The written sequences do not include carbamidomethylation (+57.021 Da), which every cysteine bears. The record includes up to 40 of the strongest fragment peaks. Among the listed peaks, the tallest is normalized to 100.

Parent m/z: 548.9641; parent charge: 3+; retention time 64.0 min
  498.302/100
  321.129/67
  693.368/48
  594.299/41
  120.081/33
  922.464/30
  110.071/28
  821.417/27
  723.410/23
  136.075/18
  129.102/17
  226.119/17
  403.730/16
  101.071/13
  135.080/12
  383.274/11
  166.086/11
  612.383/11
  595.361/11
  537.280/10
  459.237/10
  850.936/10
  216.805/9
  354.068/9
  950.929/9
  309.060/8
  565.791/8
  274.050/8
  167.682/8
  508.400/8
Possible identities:
* RLIDPQTQVSRANF (high)
Modified residues: none
Calculated monoisotopic mass: 1643.8744 Da
Matched intensity: 63%
Bond coverage: 9 of 13
Order taken from the database: R1-L2, S10-N13
Peak labels: 166.086 [y1]; 594.299 [y5]; 693.368 [y6]; 821.417 [y7]; 922.464 [y8]; 459.237 [y12^3]; 383.274 [b3]; 498.302 [b4]; 595.361 [b5]; 723.410 [b6]; 565.791 [y10-17^2]; 403.730 [b7-18^2]; 226.119 [internal PQ]; 101.071 [immonium Q]; 120.081 [immonium F]

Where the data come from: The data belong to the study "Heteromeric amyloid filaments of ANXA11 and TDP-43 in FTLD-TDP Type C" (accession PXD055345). The sample analysed here came from Homo sapiens. Sample details: material: prefrontal cortex, sarkosyl-insoluble filament extract; clinical group: FTLD-TDP type C; extract: sarkosyl-insoluble, chymotrypsin digest; fraction: 5. Proteins were cut into peptides with chymotrypsin. These are HCD spectra acquired on Q Exactive Plus.